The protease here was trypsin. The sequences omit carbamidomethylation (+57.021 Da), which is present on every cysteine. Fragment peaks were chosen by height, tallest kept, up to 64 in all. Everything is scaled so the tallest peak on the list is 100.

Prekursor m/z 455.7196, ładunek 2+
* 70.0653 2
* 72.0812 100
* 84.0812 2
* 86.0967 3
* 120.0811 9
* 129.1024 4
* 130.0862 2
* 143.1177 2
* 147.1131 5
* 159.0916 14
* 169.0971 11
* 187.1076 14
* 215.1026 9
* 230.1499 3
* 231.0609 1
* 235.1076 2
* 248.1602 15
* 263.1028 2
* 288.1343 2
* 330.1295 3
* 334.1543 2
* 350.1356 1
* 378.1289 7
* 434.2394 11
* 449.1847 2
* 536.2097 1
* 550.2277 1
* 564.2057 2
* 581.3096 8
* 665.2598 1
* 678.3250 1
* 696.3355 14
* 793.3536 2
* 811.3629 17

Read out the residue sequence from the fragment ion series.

A neutral mass of 909.425 Da follows from the precursor at m/z 455.7196 with charge 2+.

y ions: C-terminus first, starting mass water plus a proton (19.018):
y1 147.1131: +128.0953 = K
y2 248.1602: +101.0471 = T
y3 434.2394: +186.0792 = W
y4 581.3096: +147.0702 = F
y5 696.3355: +115.0259 = D
y6 811.3629: +115.0274 = D
Delta mass, final y ion to intact peptide (MH+): 99.07 = V

b series, reading in from the N-terminus, initial value a proton (1.007):
b2 215.1026: +214.0953 = possibly D + V (order not shown)
b3 330.1295: +115.0269 = D

The peptide in the match is VDDFWTK, at 909.423 Da by calculation.

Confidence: 0.99
Peak identities: 147.1131 = y1, 248.1602 = y2, 434.2394 = y3, 581.3096 = y4, 696.3355 = y5, 811.3629 = y6, 215.1026 = b2, 330.1295 = b3, 129.1024 = y1-H2O, 130.0862 = y1-NH3, 230.1499 = y2-H2O, 678.3250 = y5-H2O, 793.3536 = y6-H2O, 187.1076 = a2, 231.0609 = int(DD), 235.1076 = int(DF-CO), 263.1028 = int(DF), 288.1343 = int(WT), 334.1543 = int(FW), 378.1289 = int(DDF), 449.1847 = int(DFW), 550.2277 = int(DFWT), 564.2057 = int(DDFW), 72.0812 = Imm-V, 84.0812 = Imm-K-NH3, 120.0811 = Imm-F, 159.0916 = Imm-W